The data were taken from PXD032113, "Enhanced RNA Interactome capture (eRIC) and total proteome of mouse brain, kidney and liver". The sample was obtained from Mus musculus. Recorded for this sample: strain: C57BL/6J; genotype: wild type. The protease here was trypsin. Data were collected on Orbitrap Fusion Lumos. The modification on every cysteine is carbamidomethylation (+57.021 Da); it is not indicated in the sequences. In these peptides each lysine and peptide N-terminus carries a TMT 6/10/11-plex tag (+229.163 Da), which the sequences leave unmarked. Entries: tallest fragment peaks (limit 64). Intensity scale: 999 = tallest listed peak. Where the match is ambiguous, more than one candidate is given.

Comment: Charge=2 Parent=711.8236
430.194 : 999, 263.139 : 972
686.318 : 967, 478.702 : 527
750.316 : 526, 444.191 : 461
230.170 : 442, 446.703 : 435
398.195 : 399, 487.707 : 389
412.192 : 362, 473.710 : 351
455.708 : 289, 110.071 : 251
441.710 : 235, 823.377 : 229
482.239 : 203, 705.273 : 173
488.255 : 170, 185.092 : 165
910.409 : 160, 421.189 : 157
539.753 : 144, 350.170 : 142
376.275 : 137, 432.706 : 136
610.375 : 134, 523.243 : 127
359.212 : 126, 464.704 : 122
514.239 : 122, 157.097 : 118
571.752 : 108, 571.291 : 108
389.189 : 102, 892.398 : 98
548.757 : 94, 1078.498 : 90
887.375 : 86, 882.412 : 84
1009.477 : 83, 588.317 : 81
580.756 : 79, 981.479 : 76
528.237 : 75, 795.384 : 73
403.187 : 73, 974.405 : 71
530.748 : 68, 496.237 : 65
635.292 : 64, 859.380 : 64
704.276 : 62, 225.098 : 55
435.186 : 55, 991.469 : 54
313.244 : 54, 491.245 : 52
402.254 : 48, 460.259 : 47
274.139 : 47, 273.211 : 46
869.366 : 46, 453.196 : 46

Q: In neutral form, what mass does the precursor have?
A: 1421.633 Da, which is the difference m/z − 1.00728 multiplied by 2.

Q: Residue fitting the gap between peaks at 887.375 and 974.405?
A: Here the gap is 87.030, a match for serine (S) with its residue mass of 87.032.

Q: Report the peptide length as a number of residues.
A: 10 residues in total.

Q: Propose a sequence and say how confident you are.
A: {"EEM[Oxidation]DHSVSPF": "secure, 99%"}

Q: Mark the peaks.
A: 110.071 = Imm-H, 230.170 = tag ion, 263.139 = y2, 274.139 = internal SVS, 350.170 = y3, 359.212 = b1, 435.186 = b5-18^2, 444.191 = b5^2, 460.259 = a2, 478.702 = b6-18^2, 487.707 = b6^2, 488.255 = b2, 528.237 = b7-18^2, 571.291 = b3-64, 571.752 = b8-18^2, 580.756 = b8^2, 635.292 = b3, 686.318 = b4-64, 750.316 = b4, 823.377 = b5-64, 859.380 = a5, 869.366 = b5-18, 887.375 = b5, 910.409 = b6-64, 974.405 = b6, 1009.477 = b7-64

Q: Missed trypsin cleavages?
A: No missed cleavages.